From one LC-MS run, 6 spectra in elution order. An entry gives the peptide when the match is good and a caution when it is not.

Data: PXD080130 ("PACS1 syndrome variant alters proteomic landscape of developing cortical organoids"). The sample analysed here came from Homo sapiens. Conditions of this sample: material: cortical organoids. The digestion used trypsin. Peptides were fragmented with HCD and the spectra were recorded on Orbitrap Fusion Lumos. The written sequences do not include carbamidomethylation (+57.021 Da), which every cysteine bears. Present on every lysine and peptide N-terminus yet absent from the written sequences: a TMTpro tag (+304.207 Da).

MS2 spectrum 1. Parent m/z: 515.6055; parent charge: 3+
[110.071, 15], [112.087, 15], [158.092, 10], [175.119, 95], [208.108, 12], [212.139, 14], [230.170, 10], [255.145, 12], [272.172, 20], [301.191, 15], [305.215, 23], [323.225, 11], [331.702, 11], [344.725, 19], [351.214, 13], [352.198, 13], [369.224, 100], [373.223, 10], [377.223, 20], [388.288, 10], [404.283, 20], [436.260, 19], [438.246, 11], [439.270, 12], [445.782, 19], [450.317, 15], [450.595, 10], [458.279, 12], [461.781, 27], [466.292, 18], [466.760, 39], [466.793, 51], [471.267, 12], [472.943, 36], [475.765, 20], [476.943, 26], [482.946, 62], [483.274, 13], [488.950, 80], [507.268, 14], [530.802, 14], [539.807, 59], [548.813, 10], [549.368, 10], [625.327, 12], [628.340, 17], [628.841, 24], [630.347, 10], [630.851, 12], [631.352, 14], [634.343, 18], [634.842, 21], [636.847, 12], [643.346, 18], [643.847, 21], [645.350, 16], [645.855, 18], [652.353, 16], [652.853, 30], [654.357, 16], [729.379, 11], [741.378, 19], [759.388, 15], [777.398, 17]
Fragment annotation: y1+ +R at 175.119 | y2+ +P at 272.172 | y3+ +P at 369.224 | b1+ +V at 404.283 | b3++ +QR at 344.725 | b5++ +PH at 461.781 | y1-NH3+ at 158.092 | y2-NH3+ at 255.145 | y3-H2O+ at 351.214 | y3-NH3+ at 352.198 | y4-H3PO4+ at 438.246 | y7-H3PO4+ at 759.388 | b7-H3PO4++ at 539.807 | precursor-H3PO4+++ at 482.946 | imm. H at 110.071 | imm. R-NH3 at 112.087 | whole tag at 305.215
Peptide matches: {"VQRPHSS[Phospho]PPR": 0.99}
Formula: C57[13C]7H107N20[15N]2O20P
Intensity explained: 38%
Backbone bonds with an ion: 6 of 9
Protein: T-complex protein 11-like protein 1 (TCP11L1, Q9NUJ3)
Measured neutral mass: 1543.795 Da

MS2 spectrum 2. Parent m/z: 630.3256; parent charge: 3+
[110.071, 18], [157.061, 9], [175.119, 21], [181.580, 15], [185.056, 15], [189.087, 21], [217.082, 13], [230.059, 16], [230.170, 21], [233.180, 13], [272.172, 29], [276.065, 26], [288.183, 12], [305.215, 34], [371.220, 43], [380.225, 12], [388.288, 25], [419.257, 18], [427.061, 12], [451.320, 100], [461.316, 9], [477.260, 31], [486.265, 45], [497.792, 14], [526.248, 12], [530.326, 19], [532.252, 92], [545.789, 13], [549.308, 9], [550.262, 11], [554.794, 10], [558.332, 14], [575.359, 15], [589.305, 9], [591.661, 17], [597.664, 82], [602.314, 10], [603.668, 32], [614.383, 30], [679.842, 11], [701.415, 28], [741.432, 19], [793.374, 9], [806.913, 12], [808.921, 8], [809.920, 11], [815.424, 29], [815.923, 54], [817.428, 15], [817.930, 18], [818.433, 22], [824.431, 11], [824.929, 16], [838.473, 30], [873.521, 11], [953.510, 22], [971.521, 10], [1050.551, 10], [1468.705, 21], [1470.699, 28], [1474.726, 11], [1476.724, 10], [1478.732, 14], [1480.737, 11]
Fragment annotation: y1+ +K at 451.320 | y2+ +Y at 614.383 | y3+ +S at 701.415 | y4+ +H at 838.473 | y5+ +D at 953.510 | y6+ +P at 1050.551 | b1+ +R at 461.316 | b2+ +N at 575.359 | b2++ at 288.183 | b6++ at 526.248 | b2-NH3+ at 558.332 | b4-H3PO4+ at 741.432 | b4-H3PO4++ at 371.220 | b7-H3PO4++ at 545.789 | b8-H3PO4++ at 589.305 | precursor-H3PO4+++ at 597.664 | imm. H at 110.071 | whole tag at 305.215
Peptide matches: {"RNPS[Phospho]PDHSYK": 0.99}
Formula: C67[13C]14H128N19[15N]4O26P
Intensity explained: 36%
Backbone bonds with an ion: 8 of 9
Protein: U2 small nuclear ribonucleoprotein auxiliary factor 35 kDa subunit-related protein 2 (ZRSR2, Q15696)
Measured neutral mass: 1887.955 Da

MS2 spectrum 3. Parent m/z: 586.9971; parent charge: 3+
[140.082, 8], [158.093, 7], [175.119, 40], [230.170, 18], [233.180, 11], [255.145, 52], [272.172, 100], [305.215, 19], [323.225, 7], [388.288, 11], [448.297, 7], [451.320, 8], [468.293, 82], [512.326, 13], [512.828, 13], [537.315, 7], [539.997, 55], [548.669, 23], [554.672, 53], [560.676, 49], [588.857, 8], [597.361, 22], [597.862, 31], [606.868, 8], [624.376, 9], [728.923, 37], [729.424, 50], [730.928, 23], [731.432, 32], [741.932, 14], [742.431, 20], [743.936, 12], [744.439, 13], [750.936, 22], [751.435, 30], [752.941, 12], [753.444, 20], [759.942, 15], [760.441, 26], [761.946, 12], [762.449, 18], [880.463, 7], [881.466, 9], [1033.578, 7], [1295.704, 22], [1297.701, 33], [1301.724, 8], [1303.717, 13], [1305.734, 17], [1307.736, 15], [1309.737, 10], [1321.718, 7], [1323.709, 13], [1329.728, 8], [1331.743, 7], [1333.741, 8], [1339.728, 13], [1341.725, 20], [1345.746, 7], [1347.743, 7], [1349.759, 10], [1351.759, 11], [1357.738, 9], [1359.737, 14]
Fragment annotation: y1+ +R at 175.119 | y2+ +P at 272.172 | y4+ +PV at 468.293 | b3++ +KGT at 448.297 | b4++ +Q at 512.326 | y1-NH3+ at 158.093 | y2-NH3+ at 255.145 | y5-H3PO4+ at 537.315 | b6-H3PO4++ at 597.361 | whole tag at 305.215 | b4++ isotope at 512.828 | b6-H3PO4++ isotope at 597.862
Peptide matches: {"KGTQTS[Phospho]PVPR": 0.98}
Formula: C61[13C]14H130N17[15N]4O24P
Intensity explained: 30%
Backbone bonds with an ion: 5 of 9
Protein: Zinc finger protein 423 (ZNF423, Q2M1K9)
Measured neutral mass: 1757.969 Da

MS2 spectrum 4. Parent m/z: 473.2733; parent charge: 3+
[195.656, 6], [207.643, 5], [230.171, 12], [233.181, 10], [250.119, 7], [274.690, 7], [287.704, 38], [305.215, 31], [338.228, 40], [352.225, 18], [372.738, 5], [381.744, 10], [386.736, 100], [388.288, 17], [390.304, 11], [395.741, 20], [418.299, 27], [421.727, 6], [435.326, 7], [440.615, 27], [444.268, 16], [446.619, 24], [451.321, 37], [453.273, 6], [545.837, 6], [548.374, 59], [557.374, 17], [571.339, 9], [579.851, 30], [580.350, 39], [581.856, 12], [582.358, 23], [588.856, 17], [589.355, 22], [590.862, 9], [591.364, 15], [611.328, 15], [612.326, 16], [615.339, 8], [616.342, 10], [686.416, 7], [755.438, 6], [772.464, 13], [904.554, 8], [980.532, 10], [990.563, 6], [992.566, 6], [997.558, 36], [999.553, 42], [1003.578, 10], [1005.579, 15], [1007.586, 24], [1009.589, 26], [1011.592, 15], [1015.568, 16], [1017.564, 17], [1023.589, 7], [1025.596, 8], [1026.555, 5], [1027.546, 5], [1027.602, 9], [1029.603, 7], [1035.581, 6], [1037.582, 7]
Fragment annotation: y1+ +K at 451.321 | y2+ +P at 548.374 | y2++ at 274.690 | b1+ +I at 418.299 | a1+ at 390.304 | whole tag at 305.215
Peptide matches: {"IM[Oxidation]SMSPK": 0.45, "IMSM[Oxidation]SPK": 0.45}
The site of the modification is ambiguous.
Protein: Isoform 3 of Homeobox protein Nkx-2.1 (NKX2-1, P43699-3)
Measured neutral mass: 1416.798 Da

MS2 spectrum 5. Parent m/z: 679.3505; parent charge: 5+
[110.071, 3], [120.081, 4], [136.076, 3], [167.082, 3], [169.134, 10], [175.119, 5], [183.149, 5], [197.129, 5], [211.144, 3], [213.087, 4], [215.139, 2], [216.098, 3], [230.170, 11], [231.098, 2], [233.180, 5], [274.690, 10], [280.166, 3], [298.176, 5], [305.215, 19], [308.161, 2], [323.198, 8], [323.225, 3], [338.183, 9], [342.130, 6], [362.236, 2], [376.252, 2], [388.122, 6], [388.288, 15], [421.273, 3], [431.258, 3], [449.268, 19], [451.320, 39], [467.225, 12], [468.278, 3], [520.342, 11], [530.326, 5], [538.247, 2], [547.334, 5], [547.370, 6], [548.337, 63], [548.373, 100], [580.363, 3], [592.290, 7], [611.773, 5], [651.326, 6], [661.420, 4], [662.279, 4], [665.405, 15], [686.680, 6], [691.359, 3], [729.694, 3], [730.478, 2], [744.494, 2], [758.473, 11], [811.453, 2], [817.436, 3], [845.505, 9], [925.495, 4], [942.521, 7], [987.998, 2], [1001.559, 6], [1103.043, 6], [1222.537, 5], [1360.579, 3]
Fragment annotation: y1+ +K at 451.320 | y2+ +P at 548.373 | y2++ at 274.690 | y4+ +PV at 744.494 | b1+ +G at 362.236 | b2+ +S at 449.268 | b3+ +V at 548.337 | b5+ +PL at 758.473 | b6+ +S at 845.505 | b2-H2O+ at 431.258 | b3-H2O+ at 530.326 | b8-H3PO4+ at 1001.559 | a2+ at 421.273 | a3+ at 520.342 | a5+ at 730.478 | int VP-CO at 169.134 | int PL-CO at 183.149 | int VP at 197.129 | int PL at 211.144 | int PD at 213.087 | int IT at 215.139 | int TN at 216.098 | int ET at 231.098 | int PLS-H2O at 280.166 | int PLS at 298.176 | int PDE at 342.130 | int PPATHF at 651.326 | imm. H at 110.071 | imm. F at 120.081 | whole tag at 305.215
Peptide matches: {"GSVPLSSS[Phospho]PPATHFPDETEITNPVPK": 0.55, "GSVPLSS[Phospho]SPPATHFPDETEITNPVPK": 0.15, "GSVPLSSSPPATHFPDETEIT[Phospho]NPVPK": 0.10}
The site of the modification is ambiguous.
Measured neutral mass: 3391.716 Da

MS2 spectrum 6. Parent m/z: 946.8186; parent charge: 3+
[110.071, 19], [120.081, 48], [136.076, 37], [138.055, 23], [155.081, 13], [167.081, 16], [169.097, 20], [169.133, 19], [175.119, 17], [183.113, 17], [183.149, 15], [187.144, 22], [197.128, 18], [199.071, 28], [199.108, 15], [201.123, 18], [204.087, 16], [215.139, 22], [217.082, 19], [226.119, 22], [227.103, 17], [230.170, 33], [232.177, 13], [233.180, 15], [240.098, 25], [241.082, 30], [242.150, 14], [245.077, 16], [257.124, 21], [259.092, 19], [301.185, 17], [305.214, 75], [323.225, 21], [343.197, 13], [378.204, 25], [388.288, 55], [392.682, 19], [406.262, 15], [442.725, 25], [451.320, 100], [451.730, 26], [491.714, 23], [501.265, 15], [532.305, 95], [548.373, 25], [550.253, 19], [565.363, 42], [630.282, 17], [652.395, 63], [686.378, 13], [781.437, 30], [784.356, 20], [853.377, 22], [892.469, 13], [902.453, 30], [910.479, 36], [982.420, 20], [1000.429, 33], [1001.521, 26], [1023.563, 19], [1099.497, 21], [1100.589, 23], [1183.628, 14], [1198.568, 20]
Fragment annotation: y1+ +K at 451.320 | y2+ +N at 565.363 | y3+ +S at 652.395 | y4+ +E at 781.437 | y5+ +E at 910.479 | y6+ +L at 1023.563 | b1+ +T at 406.262 | b3+ +GS[Phospho] at 630.282 | b5+ +PG at 784.356 | b7+ +SE at 1000.429 | b8+ +V at 1099.497 | b9+ +V at 1198.568 | y5-H2O+ at 892.469 | b3-H3PO4+ at 532.305 | b5-H3PO4+ at 686.378 | b6-H2O+ at 853.377 | b7-H3PO4+ at 902.453 | b7-H2O+ at 982.420 | b8-H3PO4+ at 1001.521 | b9-H3PO4+ at 1100.589 | int PG at 155.081 | int VT-H2O at 183.113 | int TL-CO at 187.144 | int TL-H2O at 197.128 | int SE-H2O at 199.071 | int VT at 201.123 | int TL at 215.139 | int SE at 217.082 | int EE-H2O at 241.082 | int LQ at 242.150 | int QQ at 257.124 | int EE at 259.092 | int TLQ at 343.197 | imm. F at 120.081 | whole tag at 305.214
Peptide matches: {"TGS[Phospho]PGSEVVTLQQFLEESNK": 0.99}
Formula: C108[13C]14H199N26[15N]4O44P
Intensity explained: 62%
Backbone bonds with an ion: 12 of 19
Protein: Girdin (CCDC88A, Q3V6T2)
Measured neutral mass: 2837.434 Da